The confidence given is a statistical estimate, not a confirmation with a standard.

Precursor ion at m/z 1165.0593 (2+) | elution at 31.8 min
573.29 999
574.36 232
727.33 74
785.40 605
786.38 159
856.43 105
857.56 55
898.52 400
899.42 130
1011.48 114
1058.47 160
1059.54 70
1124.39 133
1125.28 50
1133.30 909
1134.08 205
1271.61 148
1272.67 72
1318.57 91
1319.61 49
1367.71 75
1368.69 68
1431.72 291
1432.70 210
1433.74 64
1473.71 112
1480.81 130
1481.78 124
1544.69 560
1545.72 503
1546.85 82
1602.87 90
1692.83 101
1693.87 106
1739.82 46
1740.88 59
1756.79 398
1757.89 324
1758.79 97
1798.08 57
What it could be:
#1 [+57.0215]-GFQSIHESDM[+15.9949]LLLPDPETAR (30%)
#2 GFQSIH[+57.0215]ESDM[+15.9949]LLLPDPETAR (5%)
#3 none of these (65%)
Precursor neutral mass: 2328.104 Da
Identified fragments (best match):
573.29 999 y5
574.36 232 y5 isotope
727.33 74 b6
785.40 605 y7
786.38 159 y7 isotope
856.43 105 b7
857.56 55 b7 isotope
898.52 400 y8
899.42 130 y8 isotope
1011.48 114 y9
1058.47 160 b9
1059.54 70 b9 isotope
1124.39 133 unassigned
1125.28 50 unassigned
1133.30 909 unassigned
1134.08 205 unassigned
1271.61 148 y11
1272.67 72 y11 isotope
1318.57 91 b11
1319.61 49 b11 isotope
1367.71 75 unassigned
1368.69 68 unassigned
1431.72 291 b12
1432.70 210 b12 isotope
1433.74 64 unassigned
1473.71 112 y13
1480.81 130 unassigned
1481.78 124 unassigned
1544.69 560 b13
1545.72 503 b13 isotope
1546.85 82 unassigned
1602.87 90 y14
1692.83 101 unassigned
1693.87 106 unassigned
1739.82 46 unassigned
1740.88 59 unassigned
1756.79 398 b15
1757.89 324 b15 isotope
1758.79 97 unassigned
1798.08 57 unassigned

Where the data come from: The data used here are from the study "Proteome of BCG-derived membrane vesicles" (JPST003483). This sample is of Mycobacterium tuberculosis variant bovis BCG origin. The sample: strain: BCG; material: membrane vesicles; extract: SDS-PAGE in-gel tryptic digest. The digestion used trypsin. Analysis was carried out on LTQ Orbitrap Velos Pro. Fragment masses are of low resolution, good to about 0.5 m/z.